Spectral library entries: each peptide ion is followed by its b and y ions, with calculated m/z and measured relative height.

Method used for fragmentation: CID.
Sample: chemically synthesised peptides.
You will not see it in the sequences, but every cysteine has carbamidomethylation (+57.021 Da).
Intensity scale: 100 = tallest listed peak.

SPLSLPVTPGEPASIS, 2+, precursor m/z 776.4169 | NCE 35
- 219.134 1% (y2+)
- 298.176 4% (b3+)
- 306.166 1% (y3+)
- 377.203 1% (y4+)
- 385.208 4% (b4+)
- 474.256 36% (y5+)
- 498.292 43% (b5+)
- 595.345 2% (b6+)
- 603.298 1% (y6+)
- 660.320 2% (y7+)
- 694.413 76% (b7+)
- 757.373 82% (y8+)
- 795.461 57% (b8+)
- 858.420 92% (y9+)
- 892.514 1% (b9+)
- 949.535 2% (b10+)
- 957.489 1% (y10+)
- 1054.542 100% (y11+)
- 1078.578 66% (b11+)
- 1167.626 6% (y12+)
- 1175.631 1% (b12+)
- 1246.668 6% (b13+)
- 1254.658 2% (y13+)
- 1333.700 8% (b14+)
- 1367.742 1% (y14+)
- 1446.784 1% (b15+)

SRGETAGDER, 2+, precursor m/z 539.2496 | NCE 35
- 175.119 9% (y1+)
- 244.140 4% (b2+)
- 304.162 68% (y2+)
- 389.172 3% (y7++)
- 430.204 3% (b4+)
- 452.194 2% (b9++)
- 495.734 8% (y9++)
- 648.295 5% (y6+)
- 774.338 100% (b8+)
- 777.337 2% (y7+)
- 834.359 10% (y8+)
- 903.380 5% (b9+)

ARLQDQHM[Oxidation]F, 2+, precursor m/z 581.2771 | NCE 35
- 166.086 11% (y1+)
- 228.146 1% (b2+)
- 235.148 5% (b4++)
- 313.122 24% (y2+)
- 341.230 2% (b3+)
- 347.137 2% (y5++)
- 411.166 29% (y6++)
- 425.220 7% (b7++)
- 450.181 11% (y3+)
- 469.288 4% (b4+)
- 498.738 100% (b8++)
- 693.266 2% (y5+)
- 712.374 2% (b6+)
- 821.325 2% (y6+)
- 849.433 11% (b7+)
- 934.409 2% (y7+)
- 996.468 32% (b8+)
- 1090.510 1% (y8+)

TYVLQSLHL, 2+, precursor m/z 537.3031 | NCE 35
- 235.142 1% (y4++)
- 265.118 52% (b2+)
- 269.161 9% (y2+)
- 299.171 1% (y5++)
- 355.713 1% (y6++)
- 364.187 35% (b3+)
- 382.245 5% (y3+)
- 405.248 7% (y7++)
- 469.277 28% (y4+)
- 471.756 12% (b8++)
- 477.271 12% (b4+)
- 486.779 4% (y8++)
- 597.336 30% (y5+)
- 605.329 9% (b5+)
- 692.361 3% (b6+)
- 710.420 64% (y6+)
- 805.445 3% (b7+)
- 809.488 100% (y7+)
- 942.504 2% (b8+)
- 972.551 1% (y8+)

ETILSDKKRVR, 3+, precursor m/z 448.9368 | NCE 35
- 175.119 8% (y1+)
- 215.648 2% (y3++)
- 231.098 6% (b2+)
- 274.187 1% (y2+)
- 279.695 10% (y4++)
- 343.743 86% (y5++)
- 344.182 24% (b3+)
- 394.213 2% (b7++)
- 401.256 12% (y6++)
- 430.288 2% (y3+)
- 444.772 29% (y7++)
- 457.266 1% (b4+)
- 458.261 1% (b8++)
- 501.314 90% (y8++)
- 536.311 1% (b9++)
- 544.298 1% (b5+)
- 557.856 100% (y9++)
- 558.383 100% (y4+)
- 585.846 11% (b10++)
- 608.380 5% (y10++)
- 659.325 3% (b6+)
- 686.478 1% (y5+)
- 787.420 1% (b7+)
- 915.515 1% (b8+)

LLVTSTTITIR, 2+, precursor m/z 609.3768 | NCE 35
- 175.119 1% (y1+)
- 227.175 37% (b2+)
- 288.203 8% (y2+)
- 302.195 1% (y5++)
- 326.244 19% (b3+)
- 389.251 33% (y3+)
- 396.235 1% (y7++)
- 427.292 18% (b4+)
- 446.759 1% (y8++)
- 496.293 35% (y9++)
- 502.335 23% (y4+)
- 514.324 10% (b5+)
- 552.835 4% (y10++)
- 603.382 21% (y5+)
- 615.371 2% (b6+)
- 704.430 37% (y6+)
- 716.419 7% (b7+)
- 791.462 52% (y7+)
- 829.503 9% (b8+)
- 892.510 100% (y8+)
- 930.551 5% (b9+)
- 991.578 90% (y9+)
- 1043.635 2% (b10+)
- 1104.662 2% (y10+)

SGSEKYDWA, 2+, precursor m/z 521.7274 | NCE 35
- 232.093 4% (b3+)
- 245.119 1% (b5++)
- 276.134 26% (y2+)
- 361.135 7% (b4+)
- 384.164 1% (b7++)
- 391.161 4% (y3+)
- 406.185 1% (y6++)
- 449.701 19% (y7++)
- 477.204 100% (b8++)
- 478.211 38% (y8++)
- 489.230 10% (b5+)
- 554.225 5% (y4+)
- 652.294 7% (b6+)
- 682.320 14% (y5+)
- 767.321 59% (b7+)
- 811.362 9% (y6+)
- 898.394 10% (y7+)
- 953.400 18% (b8+)
- 955.416 1% (y8+)

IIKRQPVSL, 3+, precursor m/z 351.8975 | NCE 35
- 132.102 21% (y1+)
- 178.139 1% (b3++)
- 219.134 28% (y2+)
- 227.175 21% (b2+)
- 256.189 1% (b4++)
- 318.202 1% (y3+)
- 320.219 2% (b5++)
- 350.211 1% (y6++)
- 368.745 1% (b6++)
- 418.279 67% (b7++)
- 461.795 100% (b8++)
- 470.801 61% (y8++)
- 511.371 1% (b4+)
- 543.314 1% (y5+)
- 639.430 1% (b5+)
- 699.415 1% (y6+)
- 736.483 1% (b6+)
- 835.551 1% (b7+)